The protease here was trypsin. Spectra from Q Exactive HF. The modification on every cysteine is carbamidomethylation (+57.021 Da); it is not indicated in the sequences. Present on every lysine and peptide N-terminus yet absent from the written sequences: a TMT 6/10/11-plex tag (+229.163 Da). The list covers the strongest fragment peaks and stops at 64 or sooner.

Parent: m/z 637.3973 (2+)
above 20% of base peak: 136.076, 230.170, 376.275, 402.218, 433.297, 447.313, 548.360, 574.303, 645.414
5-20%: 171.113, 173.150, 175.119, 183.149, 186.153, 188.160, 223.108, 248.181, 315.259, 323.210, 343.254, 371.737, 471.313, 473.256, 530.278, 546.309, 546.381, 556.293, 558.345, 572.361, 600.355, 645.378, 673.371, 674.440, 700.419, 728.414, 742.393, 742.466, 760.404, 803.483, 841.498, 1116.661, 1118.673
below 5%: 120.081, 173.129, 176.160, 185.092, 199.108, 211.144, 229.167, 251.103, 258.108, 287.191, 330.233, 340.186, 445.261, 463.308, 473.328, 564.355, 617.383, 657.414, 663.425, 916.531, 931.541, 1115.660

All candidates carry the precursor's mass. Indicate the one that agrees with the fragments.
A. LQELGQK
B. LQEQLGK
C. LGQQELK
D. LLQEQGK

Which one? B, LQEQLGK. How many b and y ions does each candidate match? 7 for A, 11 for B, 3 for C and 5 for D.

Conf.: very strong, 99%
Marked peaks: cleaved tag 230.170 | a1 315.259 | b1 343.254 | y1 376.275 | y2 433.297 | b2 471.313 | y3 546.381 | a3 572.361 | b3 600.355 | y4-NH3 657.414 | y4 674.440 | a4 700.419 | b4 728.414 | y5 803.483 | b5 841.498 | y6 931.541